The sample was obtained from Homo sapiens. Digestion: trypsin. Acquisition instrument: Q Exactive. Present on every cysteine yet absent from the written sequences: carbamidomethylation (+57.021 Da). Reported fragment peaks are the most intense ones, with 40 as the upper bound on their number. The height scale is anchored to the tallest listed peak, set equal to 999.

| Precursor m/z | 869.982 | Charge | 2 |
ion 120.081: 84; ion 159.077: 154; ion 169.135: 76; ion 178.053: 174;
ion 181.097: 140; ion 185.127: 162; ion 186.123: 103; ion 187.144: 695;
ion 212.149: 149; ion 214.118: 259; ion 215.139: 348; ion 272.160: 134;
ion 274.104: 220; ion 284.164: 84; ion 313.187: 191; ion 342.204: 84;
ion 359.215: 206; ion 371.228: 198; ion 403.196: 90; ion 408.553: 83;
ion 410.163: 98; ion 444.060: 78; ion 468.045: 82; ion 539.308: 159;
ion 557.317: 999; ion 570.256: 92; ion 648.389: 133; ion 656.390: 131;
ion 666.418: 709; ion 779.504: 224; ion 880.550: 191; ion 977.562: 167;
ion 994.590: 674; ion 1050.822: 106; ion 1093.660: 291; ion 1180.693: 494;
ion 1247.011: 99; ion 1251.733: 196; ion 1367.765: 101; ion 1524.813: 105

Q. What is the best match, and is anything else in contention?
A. {"TLSADASVNTLPVVVSR[+10.0083]": "secure"}

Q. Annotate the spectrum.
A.
- SA internal, 159.077
- y1, 185.127
- VN-CO internal, 186.123
- a2, 187.144
- VN internal, 214.118
- b2, 215.139
- y2, 272.160
- SAD internal, 274.104
- b3-H2O, 284.164
- y3, 371.228
- y6, 666.418
- y7, 779.504
- y8, 880.550
- y9-NH3, 977.562
- y9, 994.590
- y10, 1093.660
- y11, 1180.693
- y12, 1251.733
- y15, 1524.813

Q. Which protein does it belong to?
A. La-related protein 4B (LARP4B, Q92615), residues 566 to 582.

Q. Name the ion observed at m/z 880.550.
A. m/z 880.550: y8, the last 8 residues (TLPVVVSR), charge 1+.

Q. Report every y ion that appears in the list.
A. y1, y2, y3, y6, y7, y8, y9, y10, y11, y12 and y15.

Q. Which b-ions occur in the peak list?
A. b2.